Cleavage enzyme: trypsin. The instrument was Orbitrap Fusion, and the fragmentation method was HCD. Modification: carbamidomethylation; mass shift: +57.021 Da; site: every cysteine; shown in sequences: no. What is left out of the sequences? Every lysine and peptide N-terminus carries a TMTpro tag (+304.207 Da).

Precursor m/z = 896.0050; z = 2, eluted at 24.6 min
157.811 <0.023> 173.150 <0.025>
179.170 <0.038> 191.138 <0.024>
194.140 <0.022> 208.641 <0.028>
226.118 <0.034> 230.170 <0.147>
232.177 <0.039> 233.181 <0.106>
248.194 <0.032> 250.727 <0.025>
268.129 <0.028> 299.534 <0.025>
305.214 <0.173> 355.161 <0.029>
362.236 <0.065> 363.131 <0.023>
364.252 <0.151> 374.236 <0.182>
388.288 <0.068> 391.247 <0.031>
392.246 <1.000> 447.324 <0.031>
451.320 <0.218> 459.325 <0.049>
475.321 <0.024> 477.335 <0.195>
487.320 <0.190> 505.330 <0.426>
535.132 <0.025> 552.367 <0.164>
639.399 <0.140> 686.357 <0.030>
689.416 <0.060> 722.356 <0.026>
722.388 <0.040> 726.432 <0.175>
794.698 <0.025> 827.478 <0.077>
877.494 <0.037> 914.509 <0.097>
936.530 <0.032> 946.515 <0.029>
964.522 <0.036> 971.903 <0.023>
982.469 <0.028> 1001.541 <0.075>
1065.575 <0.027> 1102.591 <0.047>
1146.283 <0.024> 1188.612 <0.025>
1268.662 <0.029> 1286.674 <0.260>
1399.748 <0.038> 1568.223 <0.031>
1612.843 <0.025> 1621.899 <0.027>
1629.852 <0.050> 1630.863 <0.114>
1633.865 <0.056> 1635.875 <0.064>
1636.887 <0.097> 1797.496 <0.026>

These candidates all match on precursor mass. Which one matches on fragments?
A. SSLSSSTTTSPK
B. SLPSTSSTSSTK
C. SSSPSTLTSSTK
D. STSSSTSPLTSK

Answer: B
b and y ions matched: 3 for A, 16 for B, 9 for C and 4 for D.

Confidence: 0.99
Peak labels: whole tag at 305.214; a1+ at 364.252; b1+ at 392.246; y1+ at 451.320; a2+ at 477.335; b2-H2O+ at 487.320; b2+ at 505.330; y2+ at 552.367; y3+ at 639.399; b4+ at 689.416; y4+ at 726.432; y5+ at 827.478; b6+ at 877.494; y6+ at 914.509; a7+ at 936.530; b7-H2O+ at 946.515; b7+ at 964.522; y7+ at 1001.541; b8+ at 1065.575; y8+ at 1102.591; y10-H2O+ at 1268.662; y10+ at 1286.674; y11+ at 1399.748